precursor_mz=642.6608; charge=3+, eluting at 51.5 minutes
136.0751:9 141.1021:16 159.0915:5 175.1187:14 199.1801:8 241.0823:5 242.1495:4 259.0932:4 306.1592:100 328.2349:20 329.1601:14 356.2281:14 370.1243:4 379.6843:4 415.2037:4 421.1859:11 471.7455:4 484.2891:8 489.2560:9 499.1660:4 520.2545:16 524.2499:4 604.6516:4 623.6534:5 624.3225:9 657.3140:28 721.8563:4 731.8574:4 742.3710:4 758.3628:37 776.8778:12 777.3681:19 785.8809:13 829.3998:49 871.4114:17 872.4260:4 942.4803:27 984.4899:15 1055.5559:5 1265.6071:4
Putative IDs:
#1 K[GG]LQEEELLATHVDMR | 99%
PTMs: a diglycine remnant of ubiquitin on K1
Calculated monoisotopic mass: 1924.9677 Da
Precursor mass error: -3.7 ppm
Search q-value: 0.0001
Species: Mus musculus
Measured neutral mass: 1924.961 Da
Residues the ladder does not order: K1-L2
Ion assignments: 175.1187 -> y1 | 241.0823 -> int EE-H2O | 242.1495 -> int LQ | 259.0932 -> int EE | 306.1592 -> y2 | 328.2349 -> a2 | 329.1601 -> y5^2 | 356.2281 -> b2 | 379.6843 -> y6^2 | 415.2037 -> y7^2 | 421.1859 -> y3 | 471.7455 -> y8^2 | 484.2891 -> b3 | 520.2545 -> y4 | 657.3140 -> y5 | 721.8563 -> y12^2 | 742.3710 -> b5 | 758.3628 -> y6 | 776.8778 -> y13-H2O^2 | 777.3681 -> y13-NH3^2 | 785.8809 -> y13^2 | 829.3998 -> y7 | 871.4114 -> b6 | 942.4803 -> y8 | 984.4899 -> b7 | 1055.5559 -> y9

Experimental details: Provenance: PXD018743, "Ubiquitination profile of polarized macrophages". The material is from Mus musculus. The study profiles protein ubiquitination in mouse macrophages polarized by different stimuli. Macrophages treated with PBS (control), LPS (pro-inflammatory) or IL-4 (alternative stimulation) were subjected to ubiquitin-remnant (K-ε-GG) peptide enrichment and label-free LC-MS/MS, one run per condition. Cleaved with trypsin. Setup: Q Exactive, HCD.